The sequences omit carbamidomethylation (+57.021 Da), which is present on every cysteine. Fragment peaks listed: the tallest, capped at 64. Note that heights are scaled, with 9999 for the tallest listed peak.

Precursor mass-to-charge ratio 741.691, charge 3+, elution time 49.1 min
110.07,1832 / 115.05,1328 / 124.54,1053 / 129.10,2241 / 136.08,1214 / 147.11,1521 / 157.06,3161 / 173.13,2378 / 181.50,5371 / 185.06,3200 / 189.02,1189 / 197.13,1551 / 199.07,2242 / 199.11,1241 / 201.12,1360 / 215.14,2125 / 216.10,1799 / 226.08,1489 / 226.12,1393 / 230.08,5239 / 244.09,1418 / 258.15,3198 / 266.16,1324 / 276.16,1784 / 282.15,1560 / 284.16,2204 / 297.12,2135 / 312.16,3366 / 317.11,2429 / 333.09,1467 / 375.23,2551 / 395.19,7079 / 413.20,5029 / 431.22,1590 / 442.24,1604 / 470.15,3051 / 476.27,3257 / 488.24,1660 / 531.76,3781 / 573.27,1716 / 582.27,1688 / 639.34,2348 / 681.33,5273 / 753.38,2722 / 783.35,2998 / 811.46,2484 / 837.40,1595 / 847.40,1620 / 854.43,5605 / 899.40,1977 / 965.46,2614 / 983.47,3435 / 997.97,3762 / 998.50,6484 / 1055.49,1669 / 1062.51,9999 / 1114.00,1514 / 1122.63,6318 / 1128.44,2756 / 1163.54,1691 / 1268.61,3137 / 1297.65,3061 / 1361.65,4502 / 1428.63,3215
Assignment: ESLTVGSSTPTTPQM[Oxidation]TFGTHK, 90%
Formula: C94H151N25O35S | Theoretical neutral mass: 2222.0525 Da | Share of listed intensity explained: 34%
Assigned peaks:
- 110.07: imm H
- 129.10: y1-18
- 147.11: y1
- 199.07: b2-18
- 258.15: internal TVG
- 312.16: b3-18
- 413.20: b4-18
- 431.22: b4
- 442.24: y4
- 531.76: y9^2+
- 573.27: y10-18^2+
- 582.27: y10^2+
- 681.33: y12^2+
- 837.40: y7
- 847.40: y16^2+
- 965.46: y8
- 1062.51: y9
- 1163.54: y10
- 1297.65: y12-64
- 1361.65: y12

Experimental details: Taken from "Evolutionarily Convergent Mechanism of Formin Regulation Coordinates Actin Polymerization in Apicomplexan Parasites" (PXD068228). Species: Toxoplasma gondii ME49. Conditions of this sample: strain: ME49; extract: in-gel tryptic digest. Proteolysis was carried out with trypsin. MS used: Orbitrap Eclipse.